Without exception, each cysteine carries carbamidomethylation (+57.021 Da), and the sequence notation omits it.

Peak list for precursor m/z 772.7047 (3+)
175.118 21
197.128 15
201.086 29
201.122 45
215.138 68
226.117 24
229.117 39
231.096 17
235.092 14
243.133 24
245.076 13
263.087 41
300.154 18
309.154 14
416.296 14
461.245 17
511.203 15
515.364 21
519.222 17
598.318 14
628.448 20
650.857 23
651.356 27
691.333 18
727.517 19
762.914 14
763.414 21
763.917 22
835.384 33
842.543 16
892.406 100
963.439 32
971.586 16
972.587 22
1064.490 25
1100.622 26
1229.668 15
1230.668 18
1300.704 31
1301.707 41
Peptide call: DLAQGLVQDSPQTAGGSTEGTQR (0.90)
Chemical formula: C93H154N30O39
Precursor mass error: -2.9 ppm
Bonds covered: 10 of 22
Species: Sparus aurata
Marked peaks: y9+ 892.41, a2+ 201.12, b2+ 229.12, y8+ 835.38, y10+ 963.44, y11+ 1064.49, y1+ 175.12, y6+ 691.33, b3+ 300.15, y4+ 461.25, b6+ 598.32

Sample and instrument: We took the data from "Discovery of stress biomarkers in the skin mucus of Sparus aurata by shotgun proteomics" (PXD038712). The sample analysed here came from Sparus aurata. Sample conditions: material: skin mucus; treatment: hypoxia. Cleavage enzyme: trypsin. The experiment used Q Exactive as its mass spectrometer.